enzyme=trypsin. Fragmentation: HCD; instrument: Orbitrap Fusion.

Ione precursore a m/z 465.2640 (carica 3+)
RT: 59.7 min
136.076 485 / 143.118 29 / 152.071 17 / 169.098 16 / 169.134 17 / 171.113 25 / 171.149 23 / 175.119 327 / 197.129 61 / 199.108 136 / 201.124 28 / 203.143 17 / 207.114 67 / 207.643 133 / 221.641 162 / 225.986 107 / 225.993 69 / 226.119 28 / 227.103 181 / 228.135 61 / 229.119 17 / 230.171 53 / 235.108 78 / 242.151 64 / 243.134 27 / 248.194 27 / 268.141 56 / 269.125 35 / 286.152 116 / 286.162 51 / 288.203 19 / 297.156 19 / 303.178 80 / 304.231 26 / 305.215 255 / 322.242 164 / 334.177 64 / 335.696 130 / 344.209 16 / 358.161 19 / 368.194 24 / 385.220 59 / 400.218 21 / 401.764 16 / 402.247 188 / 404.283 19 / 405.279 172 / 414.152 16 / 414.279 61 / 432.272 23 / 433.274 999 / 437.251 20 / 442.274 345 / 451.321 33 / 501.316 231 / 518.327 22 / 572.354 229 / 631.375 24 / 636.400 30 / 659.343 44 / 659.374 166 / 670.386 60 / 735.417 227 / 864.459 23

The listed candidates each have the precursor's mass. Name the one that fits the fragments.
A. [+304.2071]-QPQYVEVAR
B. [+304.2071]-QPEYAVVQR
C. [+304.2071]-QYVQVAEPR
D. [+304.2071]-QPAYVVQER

B
b and y ions matched: 3 for A, 9 for B, 3 for C and 3 for D.

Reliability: near certain, 99%
Fragment annotation: 433.274 is b1, 136.076 is imm Y, 175.119 is y1, 305.215 is whole tag, 501.316 is y4, 572.354 is y5, 735.417 is y6, 402.247 is y3, 227.103 is internal PE, 405.279 is a1, 659.374 is b3, 199.108 is internal PE-CO, 286.152 is y2-NH3, 303.178 is y2, 235.108 is internal YA, 207.114 is internal YA-CO, 334.177 is internal YAV, 228.135 is internal VQ, 385.220 is y3-NH3, 659.343 is internal PEYAVV, 143.118 is internal AV-CO, 171.113 is internal AV, 631.375 is a3, 864.459 is y7